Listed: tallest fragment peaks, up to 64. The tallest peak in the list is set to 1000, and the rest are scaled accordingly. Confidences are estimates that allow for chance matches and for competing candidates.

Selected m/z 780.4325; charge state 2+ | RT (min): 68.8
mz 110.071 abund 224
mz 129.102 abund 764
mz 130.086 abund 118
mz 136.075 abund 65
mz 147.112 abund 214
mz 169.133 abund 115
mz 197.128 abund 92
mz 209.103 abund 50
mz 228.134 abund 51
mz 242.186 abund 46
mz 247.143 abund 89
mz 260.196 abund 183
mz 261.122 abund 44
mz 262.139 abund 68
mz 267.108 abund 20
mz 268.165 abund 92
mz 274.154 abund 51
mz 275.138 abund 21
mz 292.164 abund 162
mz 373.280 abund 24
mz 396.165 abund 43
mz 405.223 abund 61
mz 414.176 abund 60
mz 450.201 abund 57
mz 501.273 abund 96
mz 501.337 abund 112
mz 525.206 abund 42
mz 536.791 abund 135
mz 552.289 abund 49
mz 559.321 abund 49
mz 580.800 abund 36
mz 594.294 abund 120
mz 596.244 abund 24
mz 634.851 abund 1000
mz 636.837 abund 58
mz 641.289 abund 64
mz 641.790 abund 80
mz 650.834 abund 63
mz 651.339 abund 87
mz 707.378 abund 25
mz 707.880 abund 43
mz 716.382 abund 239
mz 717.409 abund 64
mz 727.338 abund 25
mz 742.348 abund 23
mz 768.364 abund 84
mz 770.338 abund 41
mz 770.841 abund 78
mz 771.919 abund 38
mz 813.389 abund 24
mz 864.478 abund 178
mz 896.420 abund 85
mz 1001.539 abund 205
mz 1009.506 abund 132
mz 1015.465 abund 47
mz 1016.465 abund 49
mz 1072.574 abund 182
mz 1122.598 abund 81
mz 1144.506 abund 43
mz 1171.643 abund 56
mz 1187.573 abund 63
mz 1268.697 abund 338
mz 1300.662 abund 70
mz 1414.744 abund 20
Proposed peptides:
#1 KYPVAHFTDQILK: very strong
Modified residues: none
Calculated monoisotopic mass: 1558.8508 Da
Mass error: -0.2 ppm
Share of listed intensity explained: 79%
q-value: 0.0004
Organism: Equus caballus
Neutral mass: 1558.850 Da
Order not fixed by the main ion series: T8-D9
Peak assignments:
110.07  H immonium
129.10  y1-H2O
130.09  y1-NH3
136.08  Y immonium
147.11  y1
169.13  int(PV-CO)
197.13  int(PV)
209.10  int(AH)
242.19  y2-H2O
260.20  y2
261.12  int(YP)
268.17  int(PVA)
274.15  b2-H2O
275.14  b2-NH3
292.16  b2
373.28  y3
405.22  int(PVAH)
501.27  y8++
501.34  y4
536.79  y9++
552.29  int(PVAHF)
559.32  b5
594.29  b10++
634.85  y11++
650.83  b11++
651.34  b11++ isotope
707.38  b12++
716.38  y12++
717.41  y6
771.92  prec-NH3++
864.48  y7
1001.54  y8
1072.57  y9
1171.64  y10
1187.57  b10
1268.70  y11
1300.66  b11
1414.74  y12-NH3

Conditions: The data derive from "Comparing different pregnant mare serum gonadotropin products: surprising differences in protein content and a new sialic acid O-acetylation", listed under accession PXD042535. organism=Equus caballus. The study compares the protein composition and the site-specific N-glycosylation of four commercial pregnant mare serum gonadotropin (equine chorionic gonadotropin) products by proteomics. Each product is one run, analysed for protein identification and glycopeptides. Recorded for this sample: material: pregnant mare serum gonadotropin product; product: company D. enzyme=trypsin. Run on Q Exactive.